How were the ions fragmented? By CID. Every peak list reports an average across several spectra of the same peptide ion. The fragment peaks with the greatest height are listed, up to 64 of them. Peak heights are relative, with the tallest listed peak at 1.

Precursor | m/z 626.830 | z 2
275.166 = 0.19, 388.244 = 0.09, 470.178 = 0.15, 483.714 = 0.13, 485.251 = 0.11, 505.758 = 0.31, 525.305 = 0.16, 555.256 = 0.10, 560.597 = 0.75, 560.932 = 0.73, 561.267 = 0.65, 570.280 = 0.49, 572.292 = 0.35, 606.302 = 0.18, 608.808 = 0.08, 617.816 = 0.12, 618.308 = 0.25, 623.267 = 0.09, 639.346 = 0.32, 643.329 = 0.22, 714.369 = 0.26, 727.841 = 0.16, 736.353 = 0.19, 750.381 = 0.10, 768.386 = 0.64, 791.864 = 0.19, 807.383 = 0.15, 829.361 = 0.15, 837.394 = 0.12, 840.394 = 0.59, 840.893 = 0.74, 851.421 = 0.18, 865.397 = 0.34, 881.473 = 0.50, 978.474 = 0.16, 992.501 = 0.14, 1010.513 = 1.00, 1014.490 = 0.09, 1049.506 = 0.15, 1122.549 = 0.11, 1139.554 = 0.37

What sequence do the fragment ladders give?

The precursor has m/z 626.830 and charge 2+, which gives a neutral mass of 1251.645 Da.

y ions, from the C-terminus, starting at water plus a proton (19.018):
y? 275.166: +256.148 = a mass that would fit K + Q
y? 388.244: +113.078 = L/I
y? 525.305: +137.061 = H
y? 639.346: +114.041 = N
y? 768.386: +129.040 = E
y? 881.473: +113.087 = L/I
y? 1010.513: +129.040 = E
y? 1139.554: +129.041 = E
Gap from the last y ion to MH+: 113.10 = L/I

From the N-terminus, the b series, with one proton (1.007) as its origin:
b? 485.251: +484.244 = a stretch that the mass alone does not identify
b? 865.397: +380.146 = a stretch that the mass alone does not identify
b? 978.474: +113.077 = L/I
b? 1049.506: +71.032 = A
How far from the last b ion to MH+ minus water? 185.14 = a mass that would fit G + K

That gives LEELENHLA[gap 185.14]; these steps do not settle the rest. L is written for L/I.

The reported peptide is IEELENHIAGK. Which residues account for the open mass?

GK weighs 185.116, for the gap of 185.14.
Peptide mass: 1251.646 Da (calculated).

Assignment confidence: firm, 99%
Fragment matches: 275.166 = y3 +AGK, 388.244 = y4 +I, 525.305 = y5 +H, 639.346 = y6 +N, 768.386 = y7 +E, 881.473 = y8 +L, 1010.513 = y9 +E, 505.758 = y9++, 1139.554 = y10 +E, 570.280 = y10++, 485.251 = b4, 865.397 = b7 +ENH, 978.474 = b8 +I, 1049.506 = b9 +A, 750.381 = y7-H2O, 992.501 = y9-H2O, 561.267 = y10-H2O++, 837.394 = a7, 617.816 = p-H2O++, 618.308 = p-NH3++